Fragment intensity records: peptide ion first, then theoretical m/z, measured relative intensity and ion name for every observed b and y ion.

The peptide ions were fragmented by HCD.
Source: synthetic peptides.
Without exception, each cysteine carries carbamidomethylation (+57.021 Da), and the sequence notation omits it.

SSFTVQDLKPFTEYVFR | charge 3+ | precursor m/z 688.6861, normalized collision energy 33
175.071 (int. 130) b2
175.119 (int. 80) y1
322.140 (int. 50) b3
322.187 (int. 40) y2
421.256 (int. 50) y3
423.187 (int. 90) b4
522.256 (int. 10) b5
529.769 (int. 130) y8 2+
584.319 (int. 130) y4
593.816 (int. 130) y9 2+
650.358 (int. 60) y10 2+
707.872 (int. 70) y11 2+
713.362 (int. 80) y5
771.901 (int. 170) y12 2+
814.409 (int. 150) y6
821.435 (int. 180) y13 2+
871.959 (int. 200) y14 2+
945.493 (int. 80) y15 2+
961.478 (int. 60) y7
989.009 (int. 10) y16 2+
1058.531 (int. 999) y8
1186.625 (int. 90) y9
1299.710 (int. 40) y10
1414.737 (int. 40) y11
1542.795 (int. 10) y12

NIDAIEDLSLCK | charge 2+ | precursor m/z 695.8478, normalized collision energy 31
147.113 (int. 40) y1
228.134 (int. 450) b2
307.143 (int. 300) y2
343.161 (int. 280) b3
414.198 (int. 250) b4
420.228 (int. 160) y3
489.252 (int. 20) y8 2+
507.260 (int. 270) y4
527.282 (int. 20) b5
620.344 (int. 190) y5
735.371 (int. 210) y6
771.352 (int. 10) b7
864.413 (int. 529) y7
977.497 (int. 320) y8
1048.534 (int. 290) y9
1163.561 (int. 999) y10

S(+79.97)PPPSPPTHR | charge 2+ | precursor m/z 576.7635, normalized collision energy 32
175.119 (int. 60) y1
304.169 (int. 30) y5 2+
312.178 (int. 10) y2
362.111 (int. 30) b3
396.212 (int. 60) y7 2+
444.738 (int. 420) y8 2+
493.264 (int. 160) y9 2+
510.278 (int. 10) y4
607.331 (int. 160) y5
694.363 (int. 40) y6
791.416 (int. 999) y7
888.469 (int. 250) y8

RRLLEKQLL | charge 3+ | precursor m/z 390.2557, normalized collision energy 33
132.102 (int. 260) y1
157.108 (int. 50) b2 2+
213.650 (int. 20) b3 2+
245.186 (int. 80) y2
270.192 (int. 40) b4 2+
313.210 (int. 20) b2
334.714 (int. 460) b5 2+
398.761 (int. 999) b6 2+
462.791 (int. 559) b7 2+
519.333 (int. 110) b8 2+
668.420 (int. 60) b5
796.515 (int. 40) b6